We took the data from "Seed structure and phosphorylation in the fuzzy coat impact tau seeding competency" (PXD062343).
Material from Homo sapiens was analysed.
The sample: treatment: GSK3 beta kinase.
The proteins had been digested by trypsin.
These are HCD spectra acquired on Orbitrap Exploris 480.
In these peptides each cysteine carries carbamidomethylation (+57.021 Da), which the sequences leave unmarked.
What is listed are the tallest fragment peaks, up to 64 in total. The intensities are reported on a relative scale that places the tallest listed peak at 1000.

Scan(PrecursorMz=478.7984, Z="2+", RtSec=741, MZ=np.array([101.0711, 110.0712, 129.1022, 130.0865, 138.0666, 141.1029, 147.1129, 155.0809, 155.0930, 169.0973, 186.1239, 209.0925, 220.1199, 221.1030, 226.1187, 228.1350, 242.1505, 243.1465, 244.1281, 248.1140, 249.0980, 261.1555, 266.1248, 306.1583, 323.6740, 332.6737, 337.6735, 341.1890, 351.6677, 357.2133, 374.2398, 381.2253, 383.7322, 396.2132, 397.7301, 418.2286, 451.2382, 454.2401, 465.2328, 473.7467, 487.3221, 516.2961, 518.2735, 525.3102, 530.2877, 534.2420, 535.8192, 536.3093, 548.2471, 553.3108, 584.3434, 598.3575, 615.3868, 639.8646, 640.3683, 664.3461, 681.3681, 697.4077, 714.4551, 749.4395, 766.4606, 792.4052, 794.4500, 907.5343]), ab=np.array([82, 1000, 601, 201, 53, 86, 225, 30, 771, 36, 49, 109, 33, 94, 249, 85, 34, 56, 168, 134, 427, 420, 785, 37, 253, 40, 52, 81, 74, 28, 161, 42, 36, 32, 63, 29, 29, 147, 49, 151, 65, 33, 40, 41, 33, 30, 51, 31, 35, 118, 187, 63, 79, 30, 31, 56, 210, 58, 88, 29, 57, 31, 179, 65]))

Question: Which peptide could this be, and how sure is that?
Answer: GGKVQIINK
Confidence: 0.98
Alternative assignments: none found

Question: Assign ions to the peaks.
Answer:
  147.11 y(1) +K
  261.16 y(2) +N
  374.24 y(3) +I
  487.32 y(4) +I
  615.39 y(5) +Q
  714.46 y(6) +V
  243.15 b(3) +GGK
  129.10 y(1)-H2O
  130.09 y(1)-NH3
  244.13 y(2)-NH3
  357.21 y(3)-NH3
  598.36 y(5)-NH3
  226.12 b(3)-NH3
  101.07 immonium Q